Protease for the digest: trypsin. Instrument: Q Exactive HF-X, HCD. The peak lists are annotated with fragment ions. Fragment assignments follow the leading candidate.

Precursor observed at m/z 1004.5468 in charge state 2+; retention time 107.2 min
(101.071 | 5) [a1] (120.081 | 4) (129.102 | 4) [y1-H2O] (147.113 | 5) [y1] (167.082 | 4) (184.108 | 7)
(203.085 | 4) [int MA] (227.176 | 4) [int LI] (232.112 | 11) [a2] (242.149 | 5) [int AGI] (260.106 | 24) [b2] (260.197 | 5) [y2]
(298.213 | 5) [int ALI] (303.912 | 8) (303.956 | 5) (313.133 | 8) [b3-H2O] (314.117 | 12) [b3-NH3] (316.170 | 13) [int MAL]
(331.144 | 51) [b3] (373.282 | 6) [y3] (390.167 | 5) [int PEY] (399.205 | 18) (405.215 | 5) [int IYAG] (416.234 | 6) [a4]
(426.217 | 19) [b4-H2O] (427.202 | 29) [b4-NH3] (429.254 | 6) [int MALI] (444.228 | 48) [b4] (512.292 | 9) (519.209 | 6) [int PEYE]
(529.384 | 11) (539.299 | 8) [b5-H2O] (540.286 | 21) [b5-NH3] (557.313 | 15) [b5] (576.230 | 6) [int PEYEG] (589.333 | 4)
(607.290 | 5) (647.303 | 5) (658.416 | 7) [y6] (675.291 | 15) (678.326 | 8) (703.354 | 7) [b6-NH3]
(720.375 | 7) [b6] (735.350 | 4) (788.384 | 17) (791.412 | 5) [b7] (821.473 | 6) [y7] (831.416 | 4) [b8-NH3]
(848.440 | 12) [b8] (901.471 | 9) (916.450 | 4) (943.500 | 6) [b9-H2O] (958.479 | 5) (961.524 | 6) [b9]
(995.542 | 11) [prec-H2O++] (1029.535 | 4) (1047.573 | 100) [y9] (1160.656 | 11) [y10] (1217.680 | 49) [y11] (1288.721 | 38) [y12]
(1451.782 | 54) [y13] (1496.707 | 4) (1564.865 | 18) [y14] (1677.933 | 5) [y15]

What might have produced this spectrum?
QMALIYAGIPEYEGVIIK (99%)

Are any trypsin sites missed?
Count: 0.

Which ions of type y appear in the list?
y1, y2, y3, y6, y7, y9, y10, y11, y12, y13, y14 and y15.